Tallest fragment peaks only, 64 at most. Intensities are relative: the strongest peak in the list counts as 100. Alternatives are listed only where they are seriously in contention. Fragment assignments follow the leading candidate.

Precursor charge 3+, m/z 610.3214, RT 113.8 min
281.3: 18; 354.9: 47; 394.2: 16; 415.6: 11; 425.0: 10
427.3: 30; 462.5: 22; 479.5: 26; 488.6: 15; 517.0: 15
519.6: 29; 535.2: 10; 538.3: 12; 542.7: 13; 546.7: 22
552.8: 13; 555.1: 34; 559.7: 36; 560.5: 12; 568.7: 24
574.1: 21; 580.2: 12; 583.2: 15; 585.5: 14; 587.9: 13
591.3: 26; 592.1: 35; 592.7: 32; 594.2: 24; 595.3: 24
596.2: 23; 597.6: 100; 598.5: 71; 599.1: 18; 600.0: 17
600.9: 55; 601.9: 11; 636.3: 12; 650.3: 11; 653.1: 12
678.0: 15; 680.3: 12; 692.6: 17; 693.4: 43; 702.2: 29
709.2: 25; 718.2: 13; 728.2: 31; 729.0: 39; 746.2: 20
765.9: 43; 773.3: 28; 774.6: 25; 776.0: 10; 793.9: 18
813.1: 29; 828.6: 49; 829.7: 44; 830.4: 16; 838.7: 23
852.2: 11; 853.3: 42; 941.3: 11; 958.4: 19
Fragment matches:
281.3,y_3+
394.2,y_4+
425.0,b_8++
427.3,y_8++
555.1,y_11++
597.6,b_11++
636.3,y_6+
693.4,y_7+
793.9,y_15++
853.3,y_8+
Putative peptide: EIVHIQAGQC(cam)GNQIGAK(+6) (prob. 0.50) / EIVHLQAGQC(cam)GNQIGAK(+6) (prob. 0.50)
Neutral mass: 1827.942 Da

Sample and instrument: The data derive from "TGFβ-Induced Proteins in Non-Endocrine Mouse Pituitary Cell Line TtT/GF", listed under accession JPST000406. The sample analysed here came from Mus musculus. Sample conditions: strain: TtT/GF; material: cultured cells; silac mix: vehicle (light) and SB431542 TGFβ receptor I inhibitor (heavy); fraction: fraction 15. The protease here was trypsin. Acquired on LTQ Orbitrap. Fragment m/z values are accurate only to about 0.5.